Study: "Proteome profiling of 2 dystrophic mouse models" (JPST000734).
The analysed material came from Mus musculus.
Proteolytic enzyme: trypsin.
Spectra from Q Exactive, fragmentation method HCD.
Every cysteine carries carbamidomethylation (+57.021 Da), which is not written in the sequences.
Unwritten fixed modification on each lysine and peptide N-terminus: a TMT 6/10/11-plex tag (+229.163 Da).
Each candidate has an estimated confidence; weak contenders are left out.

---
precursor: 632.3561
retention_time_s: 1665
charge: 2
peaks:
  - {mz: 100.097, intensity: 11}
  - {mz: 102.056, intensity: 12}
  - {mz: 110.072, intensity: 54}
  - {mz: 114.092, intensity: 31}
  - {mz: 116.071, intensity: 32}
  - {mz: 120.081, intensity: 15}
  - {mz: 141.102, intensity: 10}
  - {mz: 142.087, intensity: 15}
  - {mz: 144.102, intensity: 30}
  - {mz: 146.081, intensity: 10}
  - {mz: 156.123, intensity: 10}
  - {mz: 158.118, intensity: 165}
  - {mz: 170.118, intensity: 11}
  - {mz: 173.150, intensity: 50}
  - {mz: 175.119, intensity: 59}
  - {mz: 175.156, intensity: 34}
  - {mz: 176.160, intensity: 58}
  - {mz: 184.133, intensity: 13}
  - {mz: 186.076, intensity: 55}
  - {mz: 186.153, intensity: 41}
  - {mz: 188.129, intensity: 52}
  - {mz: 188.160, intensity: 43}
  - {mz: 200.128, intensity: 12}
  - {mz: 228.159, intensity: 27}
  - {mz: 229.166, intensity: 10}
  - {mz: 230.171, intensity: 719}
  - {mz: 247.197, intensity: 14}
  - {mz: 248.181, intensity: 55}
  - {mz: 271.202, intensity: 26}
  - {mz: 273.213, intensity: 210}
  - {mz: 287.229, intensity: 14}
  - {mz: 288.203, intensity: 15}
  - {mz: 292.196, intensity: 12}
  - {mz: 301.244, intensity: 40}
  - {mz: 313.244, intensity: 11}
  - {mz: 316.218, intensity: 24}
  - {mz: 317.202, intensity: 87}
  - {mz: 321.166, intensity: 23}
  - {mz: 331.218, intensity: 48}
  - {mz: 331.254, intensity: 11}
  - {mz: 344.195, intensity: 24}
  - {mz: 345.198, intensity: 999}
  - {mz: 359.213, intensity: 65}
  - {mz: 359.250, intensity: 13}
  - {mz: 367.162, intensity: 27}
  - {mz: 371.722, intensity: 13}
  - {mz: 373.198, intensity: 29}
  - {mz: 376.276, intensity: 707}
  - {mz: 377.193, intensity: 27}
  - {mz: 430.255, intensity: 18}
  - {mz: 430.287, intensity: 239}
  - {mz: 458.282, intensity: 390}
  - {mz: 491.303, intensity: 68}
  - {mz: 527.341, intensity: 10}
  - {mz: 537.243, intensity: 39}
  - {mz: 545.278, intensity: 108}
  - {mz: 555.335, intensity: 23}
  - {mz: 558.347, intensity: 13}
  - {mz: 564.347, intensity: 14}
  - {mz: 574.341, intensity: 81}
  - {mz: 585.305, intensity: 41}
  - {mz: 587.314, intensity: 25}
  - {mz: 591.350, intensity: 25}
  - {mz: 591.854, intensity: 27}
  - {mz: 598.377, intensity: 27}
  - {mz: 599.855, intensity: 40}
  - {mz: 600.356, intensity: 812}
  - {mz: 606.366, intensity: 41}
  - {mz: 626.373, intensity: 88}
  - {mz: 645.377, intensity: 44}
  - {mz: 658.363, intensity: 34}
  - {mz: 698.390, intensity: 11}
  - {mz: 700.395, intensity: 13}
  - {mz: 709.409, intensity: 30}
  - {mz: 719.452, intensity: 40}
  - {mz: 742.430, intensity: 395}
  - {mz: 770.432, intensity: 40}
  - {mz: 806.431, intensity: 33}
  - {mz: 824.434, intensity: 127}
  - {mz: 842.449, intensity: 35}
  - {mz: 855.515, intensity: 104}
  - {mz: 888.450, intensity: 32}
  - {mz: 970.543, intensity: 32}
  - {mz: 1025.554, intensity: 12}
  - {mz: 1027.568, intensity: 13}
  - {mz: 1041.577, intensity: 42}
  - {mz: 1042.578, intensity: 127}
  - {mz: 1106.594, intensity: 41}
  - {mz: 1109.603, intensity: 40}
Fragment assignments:
345.198,b(1)
600.356,precursor-CH4SO++
230.171,intact tag
376.276,y(1)
742.430,y(5)-CH4SO
458.282,b(2)
430.287,a(2)
824.434,b(6)-CH4SO
855.515,y(6)-CH4SO
626.373,b(4)
317.202,a(1)
574.341,y(3)-CH4SO
491.303,y(2)
645.377,y(4)-CH4SO
806.431,y(5)
709.409,b(5)-CH4SO
598.377,a(4)
555.335,b(3)
359.250,y(1)-NH3
527.341,a(3)
Call: DLPAM[Oxidation]DK
Match confidence: very strong
Mods: oxidation on M5 | Molecular formula: C49[13C]8H96N10[15N]2O17S | Error: +2.4 ppm | Matched intensity: 67% | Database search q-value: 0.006 | From protein: Dysferlin (Dysf, Q9ESD7) | Location: 1173-1179 | Order not fixed by the main ion series: none